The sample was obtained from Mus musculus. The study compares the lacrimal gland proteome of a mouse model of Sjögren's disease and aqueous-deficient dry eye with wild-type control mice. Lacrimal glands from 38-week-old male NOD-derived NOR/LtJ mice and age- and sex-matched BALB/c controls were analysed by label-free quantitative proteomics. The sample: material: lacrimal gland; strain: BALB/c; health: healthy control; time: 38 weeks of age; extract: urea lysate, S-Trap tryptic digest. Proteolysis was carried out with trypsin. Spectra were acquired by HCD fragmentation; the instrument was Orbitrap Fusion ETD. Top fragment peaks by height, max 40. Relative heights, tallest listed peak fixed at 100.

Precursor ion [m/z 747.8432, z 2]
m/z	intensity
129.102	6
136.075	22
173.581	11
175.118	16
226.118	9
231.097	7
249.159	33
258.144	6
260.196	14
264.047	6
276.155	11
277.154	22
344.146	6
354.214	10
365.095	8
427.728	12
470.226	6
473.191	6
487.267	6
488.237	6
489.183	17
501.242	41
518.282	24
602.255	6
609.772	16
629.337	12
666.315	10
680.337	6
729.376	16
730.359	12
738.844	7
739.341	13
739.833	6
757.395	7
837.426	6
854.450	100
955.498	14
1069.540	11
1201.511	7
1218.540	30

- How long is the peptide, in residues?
  The peptide is 12 residues long.

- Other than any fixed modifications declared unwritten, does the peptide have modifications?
  Affirmative: methylthio (MMTS) blocking on C3.

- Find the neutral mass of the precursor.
  The value is 1493.672 Da, the product of (m/z − 1.00728) and 2.

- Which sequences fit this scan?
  {"YLC(+45.99)NTPQKPNDR": "99%"}

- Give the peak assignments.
  y7 = 854.45, y4 = 501.24, a2 = 249.16, y10 = 1218.54, immonium Y = 136.08, b2 = 277.15, y10 2+ = 609.77, y1 = 175.12, y8 = 955.50, y5 = 629.34, y7 2+ = 427.73, y9 = 1069.54, y11 2+ = 666.32, int PQK = 354.21, int PQ = 226.12, int C(+45.99)NT = 365.10, y10-NH3 = 1201.51, parent-H2O 2+ = 738.84, y6 = 757.40, y7-NH3 = 837.43, int C(+45.99)N = 264.05, int PQKPND = 680.34

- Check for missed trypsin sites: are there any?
  It has none.

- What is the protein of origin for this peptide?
  Long-chain fatty acid transport protein 2 (Slc27a2, O35488), residues 318 to 329.

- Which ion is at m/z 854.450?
  m/z 854.450 is due to y7, that is, the last 7 residues (PQKPNDR), charge 1+.